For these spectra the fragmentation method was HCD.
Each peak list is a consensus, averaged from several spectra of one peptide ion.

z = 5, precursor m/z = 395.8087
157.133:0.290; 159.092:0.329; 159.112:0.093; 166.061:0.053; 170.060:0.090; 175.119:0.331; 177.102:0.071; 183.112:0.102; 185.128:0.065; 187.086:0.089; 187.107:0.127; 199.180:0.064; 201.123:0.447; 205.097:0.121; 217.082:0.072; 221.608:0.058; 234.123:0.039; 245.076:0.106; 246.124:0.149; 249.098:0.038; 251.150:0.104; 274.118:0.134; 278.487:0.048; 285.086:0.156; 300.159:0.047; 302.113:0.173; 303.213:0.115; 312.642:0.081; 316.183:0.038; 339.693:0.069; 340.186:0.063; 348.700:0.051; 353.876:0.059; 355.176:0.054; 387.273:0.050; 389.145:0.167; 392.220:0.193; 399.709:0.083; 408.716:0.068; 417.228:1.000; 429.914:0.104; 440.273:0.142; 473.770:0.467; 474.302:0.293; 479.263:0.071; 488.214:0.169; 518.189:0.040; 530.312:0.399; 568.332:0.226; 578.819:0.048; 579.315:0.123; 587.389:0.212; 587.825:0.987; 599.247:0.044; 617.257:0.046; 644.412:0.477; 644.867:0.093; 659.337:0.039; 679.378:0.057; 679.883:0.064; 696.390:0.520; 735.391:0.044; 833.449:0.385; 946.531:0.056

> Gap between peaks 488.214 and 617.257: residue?
The match is glutamate (E): gap 129.043, residue mass 129.043.

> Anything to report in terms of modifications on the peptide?
No modification to report.

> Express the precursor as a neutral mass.
1974.007 Da, obtained as 5 × (m/z − 1.00728).

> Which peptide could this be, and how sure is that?
VSWDEALDLIHQQHKR
Certainty: almost certain

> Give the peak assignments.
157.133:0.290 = internal AL-CO; 159.092:0.329 = imm(W); 159.112:0.093 = a2; 166.061:0.053 = unknown; 170.060:0.090 = unknown; 175.119:0.331 = y1; 177.102:0.071 = unknown; 183.112:0.102 = unknown; 185.128:0.065 = internal AL; 187.086:0.089 = unknown; 187.107:0.127 = b2; 199.180:0.064 = unknown; 201.123:0.447 = unknown; 205.097:0.121 = unknown; 217.082:0.072 = internal DE-CO; 221.608:0.058 = unknown; 234.123:0.039 = unknown; 245.076:0.106 = internal DE; 246.124:0.149 = internal SW-CO; 249.098:0.038 = unknown; 251.150:0.104 = internal IH; 274.118:0.134 = internal SW; 278.487:0.048 = y6^3; 285.086:0.156 = unknown; 300.159:0.047 = internal ALD; 302.113:0.173 = internal WD; 303.213:0.115 = y2; 312.642:0.081 = unknown; 316.183:0.038 = y7^3; 339.693:0.069 = unknown; 340.186:0.063 = y5-NH3^2; 348.700:0.051 = y5^2; 353.876:0.059 = y8^3; 355.176:0.054 = b3-H2O; 387.273:0.050 = unknown; 389.145:0.167 = internal SWD; 392.220:0.193 = y9^3; 399.709:0.083 = unknown; 408.716:0.068 = y6-NH3^2; 417.228:1.000 = y6^2; 429.914:0.104 = y10^3; 440.273:0.142 = y3; 473.770:0.467 = y7^2; 474.302:0.293 = unknown; 479.263:0.071 = internal DLIH; 488.214:0.169 = b4; 518.189:0.040 = internal SWDE; 530.312:0.399 = y8^2; 568.332:0.226 = y4; 578.819:0.048 = y9-H2O^2; 579.315:0.123 = y9-NH3^2; 587.389:0.212 = unknown; 587.825:0.987 = y9^2; 599.247:0.044 = b5-H2O; 617.257:0.046 = b5; 644.412:0.477 = unknown; 644.867:0.093 = unknown; 659.337:0.039 = unknown; 679.378:0.057 = unknown; 679.883:0.064 = y11^2; 696.390:0.520 = y5; 735.391:0.044 = unknown; 833.449:0.385 = y6; 946.531:0.056 = y7